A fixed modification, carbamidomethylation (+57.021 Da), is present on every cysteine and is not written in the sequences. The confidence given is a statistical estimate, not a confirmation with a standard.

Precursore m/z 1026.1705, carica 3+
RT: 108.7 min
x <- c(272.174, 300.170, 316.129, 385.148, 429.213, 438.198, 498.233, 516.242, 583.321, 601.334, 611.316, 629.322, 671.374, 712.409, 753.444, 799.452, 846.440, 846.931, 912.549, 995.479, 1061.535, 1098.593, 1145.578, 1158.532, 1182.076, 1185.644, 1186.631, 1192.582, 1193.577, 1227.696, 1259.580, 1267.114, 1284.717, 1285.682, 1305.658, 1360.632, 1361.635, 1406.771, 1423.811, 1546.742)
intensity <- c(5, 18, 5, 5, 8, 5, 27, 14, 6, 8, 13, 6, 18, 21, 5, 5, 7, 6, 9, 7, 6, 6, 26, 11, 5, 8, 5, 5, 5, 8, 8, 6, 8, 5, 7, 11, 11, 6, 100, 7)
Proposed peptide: EGSVTAGNAPGVNDGAGAFVLMSEEKAAELGK (confidence 60%); something else (confidence 40%)
Precursor neutral mass: 3075.490 Da
Assigned peaks: 1061.54 y10, 1145.58 y23(2+), 1192.58 y11, 1193.58 y11 isotope, 1305.66 y12

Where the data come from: Sample organism: Bacillus atrophaeus ATCC 9372. Conditions of this sample: strain: ATCC 9372; material: spores; extract: SDS-PAGE single band, trypsin digest. Protease: trypsin. Acquisition instrument: Q Exactive HF.